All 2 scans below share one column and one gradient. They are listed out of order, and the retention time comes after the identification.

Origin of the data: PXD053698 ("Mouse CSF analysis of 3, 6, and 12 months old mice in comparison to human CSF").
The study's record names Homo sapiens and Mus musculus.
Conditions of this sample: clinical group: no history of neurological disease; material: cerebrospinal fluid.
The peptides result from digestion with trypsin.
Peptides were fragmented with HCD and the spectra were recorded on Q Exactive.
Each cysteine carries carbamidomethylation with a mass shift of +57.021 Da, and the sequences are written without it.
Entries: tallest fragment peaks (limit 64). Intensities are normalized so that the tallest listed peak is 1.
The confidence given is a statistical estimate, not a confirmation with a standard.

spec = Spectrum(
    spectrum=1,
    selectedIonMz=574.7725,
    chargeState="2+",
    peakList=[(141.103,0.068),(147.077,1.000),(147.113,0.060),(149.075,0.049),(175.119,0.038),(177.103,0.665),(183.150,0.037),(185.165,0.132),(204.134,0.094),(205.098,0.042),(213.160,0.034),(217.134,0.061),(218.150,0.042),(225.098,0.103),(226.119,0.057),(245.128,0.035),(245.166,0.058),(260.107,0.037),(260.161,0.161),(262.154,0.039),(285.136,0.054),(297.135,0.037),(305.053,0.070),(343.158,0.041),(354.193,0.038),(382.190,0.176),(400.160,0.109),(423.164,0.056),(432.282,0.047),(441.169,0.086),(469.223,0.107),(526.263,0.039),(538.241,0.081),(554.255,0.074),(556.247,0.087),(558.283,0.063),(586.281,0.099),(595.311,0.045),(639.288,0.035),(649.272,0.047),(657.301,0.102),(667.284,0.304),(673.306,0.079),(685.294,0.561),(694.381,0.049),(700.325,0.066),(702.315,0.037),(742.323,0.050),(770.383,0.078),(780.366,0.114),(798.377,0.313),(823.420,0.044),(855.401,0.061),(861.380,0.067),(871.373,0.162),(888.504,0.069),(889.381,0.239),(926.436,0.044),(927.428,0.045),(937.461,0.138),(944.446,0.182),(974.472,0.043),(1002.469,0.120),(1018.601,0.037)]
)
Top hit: GFPFHSSEIQ
Match confidence: 0.99
Not ruled out: none found
Annotation: 147.077 y1, 260.161 y2, 700.325 y6, 944.446 y8, 205.098 b2, 586.281 b5, 673.306 b6, 889.381 b8, 1002.469 b9, 926.436 y8-H2O, 927.428 y8-NH3, 742.323 b7-H2O, 871.373 b8-H2O, 177.103 a2, 558.283 a5, 974.472 a9, 217.134 int(FP-CO), 225.098 int(HS), 245.128 int(FP), 285.136 int(FH), 382.190 int(PFH), 469.223 int(PFHS), 685.294 int(PFHSSE)
RT (min): 62.5

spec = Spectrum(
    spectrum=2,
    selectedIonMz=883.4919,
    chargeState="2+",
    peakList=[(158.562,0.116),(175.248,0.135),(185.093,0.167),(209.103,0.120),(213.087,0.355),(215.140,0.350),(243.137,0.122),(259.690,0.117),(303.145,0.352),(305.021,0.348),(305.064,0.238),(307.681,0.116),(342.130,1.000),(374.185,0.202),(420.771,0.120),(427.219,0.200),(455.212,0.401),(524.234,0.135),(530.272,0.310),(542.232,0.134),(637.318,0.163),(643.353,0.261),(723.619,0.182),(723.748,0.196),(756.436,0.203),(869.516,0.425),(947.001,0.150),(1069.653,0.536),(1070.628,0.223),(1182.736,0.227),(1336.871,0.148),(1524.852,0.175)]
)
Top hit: EIPDEISILLLGVAHF
Match confidence: 0.99
Not ruled out: none found
Annotation: 303.145 y2, 374.185 y3, 530.272 y5, 643.353 y6, 756.436 y7, 869.516 y8, 1069.653 y10, 1182.736 y11, 243.137 b2, 455.212 b4, 215.140 a2, 427.219 a4, 185.093 int(PD-CO), 209.103 int(AH), 213.087 int(PD), 342.130 int(PDE)
RT (min): 122.0